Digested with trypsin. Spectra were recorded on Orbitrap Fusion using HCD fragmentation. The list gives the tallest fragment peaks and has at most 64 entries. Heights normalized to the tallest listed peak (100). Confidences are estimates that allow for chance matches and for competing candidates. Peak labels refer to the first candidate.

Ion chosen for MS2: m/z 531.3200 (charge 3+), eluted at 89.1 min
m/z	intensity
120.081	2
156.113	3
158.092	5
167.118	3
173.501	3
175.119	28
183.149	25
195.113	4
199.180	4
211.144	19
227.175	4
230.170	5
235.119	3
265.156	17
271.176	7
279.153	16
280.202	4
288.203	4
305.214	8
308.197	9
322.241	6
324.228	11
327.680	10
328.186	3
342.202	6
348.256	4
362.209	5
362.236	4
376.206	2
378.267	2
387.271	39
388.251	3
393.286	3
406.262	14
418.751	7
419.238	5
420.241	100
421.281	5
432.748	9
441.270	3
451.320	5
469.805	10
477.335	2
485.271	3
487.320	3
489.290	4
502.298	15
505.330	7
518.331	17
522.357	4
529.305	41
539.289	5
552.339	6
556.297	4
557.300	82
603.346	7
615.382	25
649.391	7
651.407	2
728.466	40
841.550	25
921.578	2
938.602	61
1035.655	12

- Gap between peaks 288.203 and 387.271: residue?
  The observed gap, 99.068, agrees with the residue mass of valine (V), 99.068.

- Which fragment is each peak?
  175.119: y1, 288.203: y2, 387.271: y3, 502.298: y4, 615.382: y5, 308.197: y5++, 728.466: y6, 841.550: y7, 421.281: y7++, 938.602: y8, 469.805: y8++, 1035.655: y9, 518.331: y9++, 420.241: b1, 557.300: b2, 279.153: b2++, 327.680: b3++, 376.206: b4++, 432.748: b5++, 489.290: b6++, 603.346: b8++, 158.092: y1-NH3, 271.176: y2-NH3, 485.271: y4-NH3, 921.578: y8-NH3, 539.289: b2-H2O, 529.305: a2, 167.118: internal-PP-CO, 183.149: internal-PL-CO, 195.113: internal-PP, 199.180: internal-LL-CO, 211.144: internal-PL, 227.175: internal-LL, 235.119: internal-HP, 324.228: internal-PLL, 328.186: internal-LDV, 342.202: internal-LLD, 441.270: internal-LLDV, 552.339: internal-PLLLD, 649.391: internal-PPLLLD, 651.407: internal-PLLLDV, 305.214: cleaved tag

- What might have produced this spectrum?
  (tmtpro)-DHPPLLLDVLR [0.99]

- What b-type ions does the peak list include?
  b1, b2, b3, b4, b5, b6 and b8.